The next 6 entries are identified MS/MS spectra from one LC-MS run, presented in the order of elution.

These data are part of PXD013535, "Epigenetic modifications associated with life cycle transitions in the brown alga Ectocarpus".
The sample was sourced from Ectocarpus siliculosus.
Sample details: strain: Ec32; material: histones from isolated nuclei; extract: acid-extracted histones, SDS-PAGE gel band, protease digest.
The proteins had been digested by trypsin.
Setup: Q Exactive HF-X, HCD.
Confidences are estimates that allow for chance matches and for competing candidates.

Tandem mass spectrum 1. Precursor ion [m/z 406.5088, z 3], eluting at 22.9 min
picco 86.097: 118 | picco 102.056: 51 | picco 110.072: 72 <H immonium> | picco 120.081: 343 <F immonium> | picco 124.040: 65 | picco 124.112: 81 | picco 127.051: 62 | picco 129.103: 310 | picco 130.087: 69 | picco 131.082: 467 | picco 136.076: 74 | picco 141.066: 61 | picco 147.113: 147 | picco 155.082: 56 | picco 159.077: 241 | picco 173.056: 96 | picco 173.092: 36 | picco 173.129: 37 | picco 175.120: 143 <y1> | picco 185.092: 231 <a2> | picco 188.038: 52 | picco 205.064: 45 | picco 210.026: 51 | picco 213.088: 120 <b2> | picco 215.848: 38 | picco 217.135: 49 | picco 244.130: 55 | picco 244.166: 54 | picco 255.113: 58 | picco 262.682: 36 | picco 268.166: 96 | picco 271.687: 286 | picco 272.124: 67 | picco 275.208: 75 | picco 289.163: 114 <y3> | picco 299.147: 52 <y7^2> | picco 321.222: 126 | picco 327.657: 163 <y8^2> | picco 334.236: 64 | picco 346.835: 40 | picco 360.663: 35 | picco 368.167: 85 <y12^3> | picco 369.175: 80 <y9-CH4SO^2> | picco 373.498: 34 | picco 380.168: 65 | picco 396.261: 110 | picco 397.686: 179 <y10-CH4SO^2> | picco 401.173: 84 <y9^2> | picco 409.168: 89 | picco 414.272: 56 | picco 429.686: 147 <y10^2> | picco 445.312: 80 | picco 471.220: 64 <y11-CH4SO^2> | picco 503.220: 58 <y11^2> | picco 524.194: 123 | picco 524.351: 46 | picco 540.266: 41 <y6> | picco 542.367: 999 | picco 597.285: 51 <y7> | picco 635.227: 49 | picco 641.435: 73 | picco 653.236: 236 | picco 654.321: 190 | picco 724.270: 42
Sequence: DPFGM(ox)GGGGHGGR
ID confidence: 0.99
Modifications: oxidation on M5
Intensity explained: 27%
Organism: Ectocarpus siliculosus

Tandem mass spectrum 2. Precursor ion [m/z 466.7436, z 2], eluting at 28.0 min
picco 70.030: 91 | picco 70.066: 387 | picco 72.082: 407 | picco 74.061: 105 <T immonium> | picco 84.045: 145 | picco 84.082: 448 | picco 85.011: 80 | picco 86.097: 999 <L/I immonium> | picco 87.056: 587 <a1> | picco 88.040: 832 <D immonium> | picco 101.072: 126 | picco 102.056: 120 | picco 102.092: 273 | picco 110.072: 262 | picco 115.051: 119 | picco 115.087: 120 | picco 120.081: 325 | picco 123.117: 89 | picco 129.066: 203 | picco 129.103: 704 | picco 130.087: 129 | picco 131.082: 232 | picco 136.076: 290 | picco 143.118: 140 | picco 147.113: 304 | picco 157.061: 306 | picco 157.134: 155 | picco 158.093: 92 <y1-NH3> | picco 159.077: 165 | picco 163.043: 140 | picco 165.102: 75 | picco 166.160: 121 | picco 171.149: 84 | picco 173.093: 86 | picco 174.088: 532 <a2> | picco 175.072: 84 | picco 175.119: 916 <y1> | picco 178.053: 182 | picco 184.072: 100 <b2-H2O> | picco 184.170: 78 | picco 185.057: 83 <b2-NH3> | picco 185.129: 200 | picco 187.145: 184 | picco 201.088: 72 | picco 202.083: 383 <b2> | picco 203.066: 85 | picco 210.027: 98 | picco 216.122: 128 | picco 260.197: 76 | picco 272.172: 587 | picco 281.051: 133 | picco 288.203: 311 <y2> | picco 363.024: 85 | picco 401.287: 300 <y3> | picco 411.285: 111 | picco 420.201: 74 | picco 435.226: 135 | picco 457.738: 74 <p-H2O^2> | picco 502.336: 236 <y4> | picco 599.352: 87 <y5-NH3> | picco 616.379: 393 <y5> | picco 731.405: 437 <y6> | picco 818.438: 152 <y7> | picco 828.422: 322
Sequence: NSDNTLIR
ID confidence: 0.99
Modifications: none
Intensity explained: 43%
Organism: Ectocarpus siliculosus

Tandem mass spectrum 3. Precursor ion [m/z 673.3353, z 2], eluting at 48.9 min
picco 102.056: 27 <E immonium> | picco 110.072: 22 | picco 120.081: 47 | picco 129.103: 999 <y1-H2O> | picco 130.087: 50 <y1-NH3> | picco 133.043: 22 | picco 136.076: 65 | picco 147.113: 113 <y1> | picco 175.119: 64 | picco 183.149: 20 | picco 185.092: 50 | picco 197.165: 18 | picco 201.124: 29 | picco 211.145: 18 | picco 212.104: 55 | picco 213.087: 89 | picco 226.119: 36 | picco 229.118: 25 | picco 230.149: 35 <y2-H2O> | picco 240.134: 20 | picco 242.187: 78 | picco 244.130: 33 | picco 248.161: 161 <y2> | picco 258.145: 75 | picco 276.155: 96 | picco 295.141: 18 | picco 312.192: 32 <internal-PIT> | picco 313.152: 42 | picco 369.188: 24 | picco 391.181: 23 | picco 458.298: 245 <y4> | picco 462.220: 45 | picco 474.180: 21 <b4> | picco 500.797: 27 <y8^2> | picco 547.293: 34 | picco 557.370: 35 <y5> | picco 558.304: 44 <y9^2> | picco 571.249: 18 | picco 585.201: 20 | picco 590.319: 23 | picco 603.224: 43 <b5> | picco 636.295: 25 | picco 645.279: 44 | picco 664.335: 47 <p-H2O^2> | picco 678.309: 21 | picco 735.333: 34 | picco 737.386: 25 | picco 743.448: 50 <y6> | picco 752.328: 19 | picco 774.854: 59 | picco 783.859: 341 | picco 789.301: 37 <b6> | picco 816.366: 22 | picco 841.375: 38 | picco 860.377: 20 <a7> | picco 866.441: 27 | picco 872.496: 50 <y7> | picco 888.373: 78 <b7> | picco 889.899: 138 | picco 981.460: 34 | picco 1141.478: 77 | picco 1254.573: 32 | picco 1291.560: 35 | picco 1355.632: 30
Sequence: DDDKEWVPITK
ID confidence: 0.99
Modifications: none
Intensity explained: 50%
Organism: Ectocarpus siliculosus

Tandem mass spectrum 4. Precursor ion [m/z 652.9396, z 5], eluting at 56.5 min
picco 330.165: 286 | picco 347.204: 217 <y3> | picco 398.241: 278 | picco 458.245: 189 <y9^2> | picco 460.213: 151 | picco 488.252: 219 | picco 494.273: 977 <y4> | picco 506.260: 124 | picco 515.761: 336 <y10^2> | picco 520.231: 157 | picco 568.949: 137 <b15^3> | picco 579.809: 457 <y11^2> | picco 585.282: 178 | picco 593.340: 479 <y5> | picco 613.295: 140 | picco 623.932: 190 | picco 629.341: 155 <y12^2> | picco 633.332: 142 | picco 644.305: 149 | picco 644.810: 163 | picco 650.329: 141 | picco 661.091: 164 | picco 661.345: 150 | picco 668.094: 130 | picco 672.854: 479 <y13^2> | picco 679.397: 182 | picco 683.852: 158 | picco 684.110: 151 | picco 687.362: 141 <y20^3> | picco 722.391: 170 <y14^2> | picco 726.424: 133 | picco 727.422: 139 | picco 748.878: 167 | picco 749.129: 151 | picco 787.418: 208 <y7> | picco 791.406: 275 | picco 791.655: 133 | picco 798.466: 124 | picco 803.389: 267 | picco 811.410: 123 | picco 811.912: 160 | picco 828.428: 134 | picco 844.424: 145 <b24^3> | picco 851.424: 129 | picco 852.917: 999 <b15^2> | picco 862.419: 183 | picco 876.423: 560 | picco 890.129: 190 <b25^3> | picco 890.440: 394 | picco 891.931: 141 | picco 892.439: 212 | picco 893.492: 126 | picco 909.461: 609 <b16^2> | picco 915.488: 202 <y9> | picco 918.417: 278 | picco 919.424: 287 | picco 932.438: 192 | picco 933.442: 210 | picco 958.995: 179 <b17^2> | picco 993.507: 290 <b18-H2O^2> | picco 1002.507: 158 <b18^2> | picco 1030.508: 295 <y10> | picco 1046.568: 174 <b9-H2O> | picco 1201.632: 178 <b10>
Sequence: VGIMQHIERHPGSFDIVSVKDGAGHVFATR
ID confidence: 0.90
Modifications: none
Intensity explained: 49%
Organism: Ectocarpus siliculosus

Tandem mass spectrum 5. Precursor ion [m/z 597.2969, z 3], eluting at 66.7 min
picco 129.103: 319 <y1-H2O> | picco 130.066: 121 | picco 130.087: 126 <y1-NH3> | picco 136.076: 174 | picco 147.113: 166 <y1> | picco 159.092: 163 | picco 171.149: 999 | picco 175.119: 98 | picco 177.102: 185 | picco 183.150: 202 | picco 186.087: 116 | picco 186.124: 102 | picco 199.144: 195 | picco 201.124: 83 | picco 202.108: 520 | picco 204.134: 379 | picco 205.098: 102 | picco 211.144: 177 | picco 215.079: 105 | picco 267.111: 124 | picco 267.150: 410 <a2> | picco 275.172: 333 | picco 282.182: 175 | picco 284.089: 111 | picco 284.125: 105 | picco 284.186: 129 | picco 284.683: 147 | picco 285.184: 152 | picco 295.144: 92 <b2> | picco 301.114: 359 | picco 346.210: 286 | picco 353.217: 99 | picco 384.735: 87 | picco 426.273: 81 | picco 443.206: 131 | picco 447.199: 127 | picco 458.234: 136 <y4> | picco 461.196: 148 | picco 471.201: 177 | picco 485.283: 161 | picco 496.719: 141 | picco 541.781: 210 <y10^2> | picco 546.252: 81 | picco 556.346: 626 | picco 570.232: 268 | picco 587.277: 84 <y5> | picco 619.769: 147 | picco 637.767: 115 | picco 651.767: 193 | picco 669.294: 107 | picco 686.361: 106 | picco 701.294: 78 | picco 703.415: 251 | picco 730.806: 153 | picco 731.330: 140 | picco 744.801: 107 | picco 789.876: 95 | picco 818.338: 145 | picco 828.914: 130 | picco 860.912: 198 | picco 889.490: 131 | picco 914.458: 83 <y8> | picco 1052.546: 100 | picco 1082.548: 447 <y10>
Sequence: FFGQDIPADIVEHSSK
ID confidence: 0.90
Modifications: none
Intensity explained: 17%
Organism: Ectocarpus siliculosus
Probable co-eluting peptide: VVGFEHPESHAM(ox)YWFPLAAGK [z=4] - 199.144 = b2; 204.134 = y2; 275.172 = y3; 346.210 = y4; 556.346 = y6; 703.415 = y7; 889.490 = y8

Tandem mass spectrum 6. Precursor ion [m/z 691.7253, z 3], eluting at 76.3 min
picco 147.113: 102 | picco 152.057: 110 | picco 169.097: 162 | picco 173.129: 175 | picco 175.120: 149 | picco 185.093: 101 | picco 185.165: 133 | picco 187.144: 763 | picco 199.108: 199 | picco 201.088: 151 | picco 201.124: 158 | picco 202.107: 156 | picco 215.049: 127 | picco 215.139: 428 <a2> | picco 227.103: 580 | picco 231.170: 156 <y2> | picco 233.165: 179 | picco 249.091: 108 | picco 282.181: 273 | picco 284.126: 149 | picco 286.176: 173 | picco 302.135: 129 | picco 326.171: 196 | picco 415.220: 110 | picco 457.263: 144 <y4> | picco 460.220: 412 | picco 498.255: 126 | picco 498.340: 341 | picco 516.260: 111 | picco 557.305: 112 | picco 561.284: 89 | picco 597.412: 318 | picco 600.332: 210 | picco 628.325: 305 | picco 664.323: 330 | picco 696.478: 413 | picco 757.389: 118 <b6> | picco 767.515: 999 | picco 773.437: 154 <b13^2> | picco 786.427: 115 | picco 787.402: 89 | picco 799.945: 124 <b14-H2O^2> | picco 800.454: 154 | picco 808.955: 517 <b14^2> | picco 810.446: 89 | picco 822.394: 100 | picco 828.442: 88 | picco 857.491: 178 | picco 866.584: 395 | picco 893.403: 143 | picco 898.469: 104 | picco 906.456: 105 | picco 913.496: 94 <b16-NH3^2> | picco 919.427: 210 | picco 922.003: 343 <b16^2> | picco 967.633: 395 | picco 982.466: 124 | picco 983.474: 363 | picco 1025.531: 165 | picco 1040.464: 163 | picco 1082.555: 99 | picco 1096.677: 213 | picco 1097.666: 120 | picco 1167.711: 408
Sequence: EIRDKDFTKIVSLAPEVI
ID confidence: 0.90
Modifications: none
Intensity explained: 15%
Organism: Ectocarpus siliculosus
Probable co-eluting peptide: TIAETVAVVPILR [z=2] - 175.120 = y1; 286.176 = b3; 415.220 = b4; 498.340 = y4; 597.412 = y5; 696.478 = y6; 767.515 = y7; 866.584 = y8; 967.633 = y9; 1096.677 = y10; 1167.711 = y11